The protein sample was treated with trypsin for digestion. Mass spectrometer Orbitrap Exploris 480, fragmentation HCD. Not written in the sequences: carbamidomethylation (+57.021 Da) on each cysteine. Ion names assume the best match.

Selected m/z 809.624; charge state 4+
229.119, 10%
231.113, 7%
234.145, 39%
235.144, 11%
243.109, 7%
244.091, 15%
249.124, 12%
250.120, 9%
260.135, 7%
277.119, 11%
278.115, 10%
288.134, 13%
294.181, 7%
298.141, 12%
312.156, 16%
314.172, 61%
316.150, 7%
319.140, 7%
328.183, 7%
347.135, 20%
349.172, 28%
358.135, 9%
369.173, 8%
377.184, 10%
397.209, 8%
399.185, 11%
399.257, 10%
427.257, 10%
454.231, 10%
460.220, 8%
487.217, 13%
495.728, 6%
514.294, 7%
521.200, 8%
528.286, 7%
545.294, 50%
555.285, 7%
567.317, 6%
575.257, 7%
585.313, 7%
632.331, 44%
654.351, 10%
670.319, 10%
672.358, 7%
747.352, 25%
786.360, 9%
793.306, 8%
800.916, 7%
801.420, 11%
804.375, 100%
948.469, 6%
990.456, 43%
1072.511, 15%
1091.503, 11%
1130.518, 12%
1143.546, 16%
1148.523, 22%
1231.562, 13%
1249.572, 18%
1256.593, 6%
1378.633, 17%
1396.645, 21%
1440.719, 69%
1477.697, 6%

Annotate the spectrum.
  804.38 y8
  314.17 b3
  545.29 y5
  632.33 y6
  990.46 y9
  234.15 y2
  349.17 y3
  747.35 y7
  1148.52 y11
  1396.65 y13
  1249.57 y12
  1378.63 y13-H2O
  312.16 int. PVD
  244.09 int. QD
  487.22 y9-NH3(2+)
  288.13 int. TW
  1231.56 y12-H2O
  298.14 int. DLS-H2O
  1130.52 y11-H2O
  249.12 int. FT
  1091.50 y10
  801.42 b8-H2O
  277.12 int. FE
  229.12 int. DL
  654.35 b7-H2O
  427.26 b4
  377.18 int. NYV
  278.12 int. NY
  250.12 int. NY-CO
  786.36 y8-H2O
  358.14 int. DQN
  521.20 int. DQNY
  243.11 int. QN
  514.29 b5
  672.36 b7
  316.15 int. DLS
  231.11 int. FT-H2O
  948.47 b9
  567.32 b6-H2O
  495.73 y9(2+)
  1477.70 y14-H2O

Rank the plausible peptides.
VVDLSASFEGSQDQNYVFTGTWGDSPVDSK
Match probability: 0.99

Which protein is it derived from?
Vitellogenin (A0A8R2M827), residues 1202 to 1231.

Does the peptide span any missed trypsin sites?
None were missed.

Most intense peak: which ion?
You are looking at y8 at m/z 804.375, which corresponds to the last 8 residues (GDSPVDSK), charge 1+.

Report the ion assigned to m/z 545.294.
m/z 545.294 is labelled y5, which refers to the last 5 residues (PVDSK), charge 1+.